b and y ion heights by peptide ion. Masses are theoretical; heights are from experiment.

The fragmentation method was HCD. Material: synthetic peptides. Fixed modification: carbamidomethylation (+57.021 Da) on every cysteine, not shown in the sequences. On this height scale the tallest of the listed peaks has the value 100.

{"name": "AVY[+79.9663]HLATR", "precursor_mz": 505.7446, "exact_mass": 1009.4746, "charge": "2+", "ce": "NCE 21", "msms": [[171.113,20,"b2"],[175.119,15,"y1"],[276.167,17,"y2"],[347.204,40,"y3"],[414.142,31,"b3"],[420.692,100,"y6²⁺"],[460.288,22,"y4"],[470.226,32,"y7²⁺"],[551.201,14,"b4"],[597.347,38,"y5"],[664.285,33,"b5"],[735.323,22,"b6"],[836.370,5,"b7"],[840.376,62,"y6"]]}

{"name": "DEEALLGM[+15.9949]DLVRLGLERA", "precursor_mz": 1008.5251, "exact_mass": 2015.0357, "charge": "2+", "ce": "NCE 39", "msms": [[245.077,73,"b2"],[246.156,21,"y2"],[374.119,97,"b3"],[445.157,100,"b4"],[488.283,6,"y4"],[513.825,97,"y9²⁺"],[545.304,16,"y5"],[558.241,25,"b5"],[571.338,16,"y10²⁺"],[658.388,19,"y6"],[671.325,10,"b6"],[1026.642,7,"y9"]]}

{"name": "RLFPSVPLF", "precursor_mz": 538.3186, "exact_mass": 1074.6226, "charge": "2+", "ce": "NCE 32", "msms": [[166.086,15,"y1"],[279.170,9,"y2"],[376.223,28,"y3"],[417.261,4,"b3"],[601.346,17,"b5"],[700.414,100,"b6"],[910.551,15,"b8"]]}

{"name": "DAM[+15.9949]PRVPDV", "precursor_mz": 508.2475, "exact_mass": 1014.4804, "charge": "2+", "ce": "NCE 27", "msms": [[118.086,8,"y1"],[187.071,7,"b2"],[233.113,1,"y2"],[330.166,18,"y3"],[334.107,22,"b3"],[341.698,2,"y6²⁺"],[343.668,2,"b6²⁺"],[392.195,2,"b7²⁺"],[415.215,16,"y7²⁺"],[429.234,2,"y4"],[449.708,2,"b8²⁺"],[450.734,2,"y8²⁺"],[585.336,1,"y5"],[587.261,2,"b5"],[682.388,100,"y6"],[686.329,20,"b6"],[829.424,11,"y7"],[898.409,13,"b8"]]}

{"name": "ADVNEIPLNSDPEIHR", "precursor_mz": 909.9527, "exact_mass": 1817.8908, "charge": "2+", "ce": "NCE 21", "msms": [[175.119,2,"y1"],[312.178,4,"y2"],[400.183,2,"b4"],[425.262,2,"y3"],[529.225,28,"b5"],[589.302,6,"y10²⁺"],[642.309,33,"b6"],[645.844,3,"y11²⁺"],[651.357,17,"y5"],[710.365,1,"y12²⁺"],[766.384,2,"y6"],[767.386,4,"y13²⁺"],[816.921,9,"y14²⁺"],[853.416,4,"y7"],[967.459,5,"y8"],[1080.543,2,"y9"],[1168.548,4,"b11"],[1177.596,100,"y10"],[1290.680,7,"y11"],[1419.723,2,"y12"]]}

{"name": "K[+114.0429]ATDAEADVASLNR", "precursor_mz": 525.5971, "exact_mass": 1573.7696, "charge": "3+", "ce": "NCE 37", "msms": [[175.119,11,"y1"],[289.162,7,"y2"],[314.182,8,"b2"],[365.672,3,"b6²⁺"],[401.190,2,"b7²⁺"],[402.246,11,"y3"],[415.230,6,"b3"],[458.704,1,"b8²⁺"],[489.278,59,"y4"],[530.257,10,"b4"],[560.315,100,"y5"],[601.294,26,"b5"],[659.383,20,"y6"],[730.337,27,"b6"],[774.410,15,"y7"],[801.374,5,"b7"],[845.448,5,"y8"],[916.401,21,"b8"]]}

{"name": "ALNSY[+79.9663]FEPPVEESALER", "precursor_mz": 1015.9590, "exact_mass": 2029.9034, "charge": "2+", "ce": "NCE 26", "msms": [[175.119,3,"y1"],[185.128,2,"b2"],[299.171,6,"b3"],[304.162,1,"y2"],[386.203,2,"b4"],[417.246,1,"y3"],[488.283,2,"y4"],[563.791,9,"y10²⁺"],[575.315,4,"y5"],[629.233,5,"b5"],[704.357,4,"y6"],[776.302,4,"b6"],[833.400,7,"y7"],[905.344,16,"b7"],[923.898,2,"y15²⁺"],[1029.521,8,"y9"],[1126.574,100,"y10"],[1198.518,2,"b10"],[1255.616,12,"y11"],[1402.685,14,"y12"],[1645.715,1,"y13"]]}

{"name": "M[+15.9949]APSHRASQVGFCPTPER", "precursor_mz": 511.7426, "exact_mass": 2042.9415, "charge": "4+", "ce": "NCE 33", "msms": [[175.119,23,"y1"],[201.111,2,"y3²⁺"],[219.080,14,"b2"],[300.161,9,"y5²⁺"],[304.162,4,"y2"],[328.156,2,"b9³⁺"],[380.176,5,"y6²⁺"],[384.185,10,"b7²⁺"],[401.214,77,"y3"],[427.701,4,"b8²⁺"],[491.730,33,"b9²⁺"],[502.262,12,"y4"],[541.264,18,"b10²⁺"],[569.775,92,"b11²⁺"],[599.315,100,"y5"],[609.297,1,"y16³⁺"],[639.301,2,"y11²⁺"],[643.309,25,"b12²⁺"],[723.324,9,"b13²⁺"],[759.345,9,"y6"],[767.362,2,"b7"],[854.394,2,"b8"],[906.414,2,"y7"],[982.452,4,"b9"],[1138.542,5,"b11"],[1285.611,2,"b12"]]}

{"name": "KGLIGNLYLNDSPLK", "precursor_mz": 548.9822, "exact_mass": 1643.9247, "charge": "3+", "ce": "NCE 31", "msms": [[147.113,6,"y1"],[260.197,2,"y2"],[292.182,1,"b6²⁺"],[348.724,2,"b7²⁺"],[357.250,18,"y3"],[393.721,7,"y7²⁺"],[430.255,3,"b8²⁺"],[444.282,19,"y4"],[469.313,2,"b5"],[475.253,8,"y8²⁺"],[559.309,20,"y5"],[583.356,36,"b6"],[673.352,100,"y6"],[696.440,88,"b7"],[786.436,63,"y7"],[859.504,61,"b8"],[949.499,25,"y8"],[972.588,2,"b9"]]}

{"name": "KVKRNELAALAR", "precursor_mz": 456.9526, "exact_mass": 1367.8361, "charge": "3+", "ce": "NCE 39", "msms": [[175.119,40,"y1"],[228.171,4,"b2"],[246.156,15,"y2"],[359.240,17,"y3"],[378.230,7,"b6²⁺"],[430.277,40,"y4"],[434.772,7,"b7²⁺"],[501.314,62,"y5"],[507.296,16,"y9²⁺"],[571.344,77,"y10²⁺"],[614.398,19,"y6"],[620.878,100,"y11²⁺"],[755.452,5,"b6"],[857.484,15,"y8"],[868.536,5,"b7"]]}